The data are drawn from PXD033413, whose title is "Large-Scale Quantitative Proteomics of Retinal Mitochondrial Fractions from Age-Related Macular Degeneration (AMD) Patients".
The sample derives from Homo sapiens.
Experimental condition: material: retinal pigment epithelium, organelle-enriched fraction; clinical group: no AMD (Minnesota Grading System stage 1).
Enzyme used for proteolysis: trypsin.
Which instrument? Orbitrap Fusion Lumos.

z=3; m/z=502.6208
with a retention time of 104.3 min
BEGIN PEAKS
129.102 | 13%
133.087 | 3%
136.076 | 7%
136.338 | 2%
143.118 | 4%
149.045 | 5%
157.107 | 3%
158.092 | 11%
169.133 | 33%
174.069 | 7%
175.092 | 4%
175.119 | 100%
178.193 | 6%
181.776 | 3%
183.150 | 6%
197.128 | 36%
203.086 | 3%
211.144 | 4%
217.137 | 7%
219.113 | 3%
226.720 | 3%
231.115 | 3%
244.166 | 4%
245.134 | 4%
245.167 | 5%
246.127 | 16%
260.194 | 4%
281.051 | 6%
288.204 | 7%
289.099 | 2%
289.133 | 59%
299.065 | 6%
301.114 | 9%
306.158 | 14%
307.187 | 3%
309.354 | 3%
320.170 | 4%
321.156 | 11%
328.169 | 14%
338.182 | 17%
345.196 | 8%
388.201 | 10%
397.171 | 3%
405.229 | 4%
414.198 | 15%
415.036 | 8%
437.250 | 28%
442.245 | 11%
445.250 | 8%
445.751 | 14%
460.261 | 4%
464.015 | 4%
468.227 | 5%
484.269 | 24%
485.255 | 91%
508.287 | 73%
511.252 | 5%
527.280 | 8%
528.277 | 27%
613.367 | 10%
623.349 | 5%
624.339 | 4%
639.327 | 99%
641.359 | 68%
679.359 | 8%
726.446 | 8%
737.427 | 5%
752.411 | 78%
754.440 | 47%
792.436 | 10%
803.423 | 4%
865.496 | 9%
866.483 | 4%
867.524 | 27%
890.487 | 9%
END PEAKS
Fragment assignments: 175.12 is y1; 338.18 is y2; 437.25 is y3; 508.29 is y4; 639.33 is y5; 320.17 is y5^2+; 752.41 is y6; 865.50 is y7; 528.28 is b5; 641.36 is b6; 754.44 is b7; 867.52 is b8; 157.11 is y1-H2O; 158.09 is y1-NH3; 321.16 is y2-NH3; 211.14 is b2-NH3; 511.25 is b5-NH3; 623.35 is b6-H2O; 624.34 is b6-NH3; 613.37 is a6; 726.45 is a7; 203.09 is int(MA); 301.11 is int(DGQ); 414.20 is int(DGQL); 136.08 is Imm-Y
Sequence: KVDGQLLLMAVYR - 0.99
PTMs: none; Formula: C68H116N18O18S; Theoretical neutral mass: 1504.8436 Da; Precursor error: -2.0 ppm; Explained intensity: 56%; Bonds covered: 8 of 12; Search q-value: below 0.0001; Source protein: Secreted frizzled-related protein 5 (SFRP5, Q5T4F7); Position in protein: 271-283; Protein's organism: Homo sapiens; Order not fixed by the main ion series: K1-Q5